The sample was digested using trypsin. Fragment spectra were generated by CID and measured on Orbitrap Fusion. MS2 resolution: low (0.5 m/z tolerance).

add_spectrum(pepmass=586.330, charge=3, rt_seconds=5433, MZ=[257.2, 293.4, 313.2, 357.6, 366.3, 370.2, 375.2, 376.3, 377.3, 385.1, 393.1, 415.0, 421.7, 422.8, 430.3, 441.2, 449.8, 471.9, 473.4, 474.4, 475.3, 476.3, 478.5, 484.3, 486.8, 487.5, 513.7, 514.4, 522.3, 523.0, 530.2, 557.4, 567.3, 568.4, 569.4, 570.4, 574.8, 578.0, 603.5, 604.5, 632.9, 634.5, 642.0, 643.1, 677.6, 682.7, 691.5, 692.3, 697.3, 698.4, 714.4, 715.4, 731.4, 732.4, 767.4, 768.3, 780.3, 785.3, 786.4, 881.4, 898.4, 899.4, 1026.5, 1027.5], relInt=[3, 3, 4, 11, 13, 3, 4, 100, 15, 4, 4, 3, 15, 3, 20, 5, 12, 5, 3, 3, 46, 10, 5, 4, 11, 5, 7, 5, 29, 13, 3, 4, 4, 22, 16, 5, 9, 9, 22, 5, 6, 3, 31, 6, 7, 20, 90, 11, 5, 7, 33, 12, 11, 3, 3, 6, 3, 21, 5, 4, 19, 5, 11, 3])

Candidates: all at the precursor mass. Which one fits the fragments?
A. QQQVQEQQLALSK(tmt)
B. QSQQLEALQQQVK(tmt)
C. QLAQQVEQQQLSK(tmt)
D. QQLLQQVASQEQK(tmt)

B, QSQQLEALQQQVK(tmt). b and y ions matched: 4 for A, 14 for B, 4 for C and 4 for D.

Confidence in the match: very strong
Peak identities:
357.6 b6++
366.3 y4++
376.3 y1+
377.3 y1+ isotope
430.3 y5++
449.8 b8++
475.3 y2+
476.3 y2+ isotope
486.8 y6++
522.3 y7++
567.3 b5-H2O+
578.0 b10++ or y8-H2O++
603.5 y3+
604.5 y3+ isotope
642.0 b11++
691.5 b12++
697.3 b6-NH3+
714.4 b6+
715.4 b6+ isotope
731.4 y4+
732.4 y4+ isotope
767.4 b7-H2O+
768.3 b7-NH3+
785.3 b7+
786.4 b7+ isotope
881.4 b8-NH3+
898.4 b8+
899.4 b8+ isotope
1026.5 b9+
1027.5 b9+ isotope